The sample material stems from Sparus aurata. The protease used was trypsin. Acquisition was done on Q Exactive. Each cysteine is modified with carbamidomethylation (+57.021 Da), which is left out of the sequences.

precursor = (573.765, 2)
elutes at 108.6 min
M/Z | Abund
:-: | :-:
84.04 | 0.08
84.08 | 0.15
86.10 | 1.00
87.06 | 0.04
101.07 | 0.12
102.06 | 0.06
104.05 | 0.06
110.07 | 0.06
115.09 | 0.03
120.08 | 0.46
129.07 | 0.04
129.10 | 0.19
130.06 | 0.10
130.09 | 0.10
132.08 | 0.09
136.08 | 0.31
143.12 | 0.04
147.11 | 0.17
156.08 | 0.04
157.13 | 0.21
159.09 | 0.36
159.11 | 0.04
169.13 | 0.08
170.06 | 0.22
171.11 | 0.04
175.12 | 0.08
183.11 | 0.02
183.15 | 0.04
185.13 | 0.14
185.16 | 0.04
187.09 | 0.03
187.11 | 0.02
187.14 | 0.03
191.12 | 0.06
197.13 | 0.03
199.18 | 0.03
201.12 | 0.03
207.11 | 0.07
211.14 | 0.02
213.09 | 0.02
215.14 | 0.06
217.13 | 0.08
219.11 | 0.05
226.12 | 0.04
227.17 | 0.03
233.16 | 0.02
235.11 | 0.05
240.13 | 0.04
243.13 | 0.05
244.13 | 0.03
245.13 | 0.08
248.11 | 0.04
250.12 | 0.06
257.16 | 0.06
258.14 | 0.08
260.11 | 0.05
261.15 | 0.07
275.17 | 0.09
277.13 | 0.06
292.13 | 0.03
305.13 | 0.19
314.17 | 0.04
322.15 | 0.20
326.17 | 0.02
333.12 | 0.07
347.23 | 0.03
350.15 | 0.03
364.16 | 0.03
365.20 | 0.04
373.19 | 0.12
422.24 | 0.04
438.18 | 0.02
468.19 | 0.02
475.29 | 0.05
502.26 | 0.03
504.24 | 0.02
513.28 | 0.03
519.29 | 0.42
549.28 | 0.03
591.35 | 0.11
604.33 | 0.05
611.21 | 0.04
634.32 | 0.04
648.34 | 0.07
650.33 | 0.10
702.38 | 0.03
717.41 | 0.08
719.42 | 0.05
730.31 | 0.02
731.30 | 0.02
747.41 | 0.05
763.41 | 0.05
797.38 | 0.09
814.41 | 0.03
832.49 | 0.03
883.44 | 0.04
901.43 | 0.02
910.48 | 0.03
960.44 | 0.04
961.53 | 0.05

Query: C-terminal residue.
K, that is, lysine.

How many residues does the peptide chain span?
8 residues in total.

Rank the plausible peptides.
WYYDPFQK, probability 99%

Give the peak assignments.
120.08 -> F immonium, 519.29 -> y4, 159.09 -> W immonium, 136.08 -> Y immonium, 322.15 -> a2, 129.10 -> y1-H2O, 147.11 -> y1, 84.08 -> K-NH3 immonium, 101.07 -> Q immonium, 373.19 -> int PFQ, 130.09 -> y1-NH3, 797.38 -> y6, 275.17 -> y2, 258.14 -> y2-NH3, 84.04 -> Q-NH3 immonium, 257.16 -> y2-H2O, 634.32 -> y5, 960.44 -> y7, 422.24 -> y3, 350.15 -> b2, 502.26 -> y4-NH3

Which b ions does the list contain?
b2.

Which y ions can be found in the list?
y1, y2, y3, y4, y5, y6 and y7.

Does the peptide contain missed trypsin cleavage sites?
No site was missed.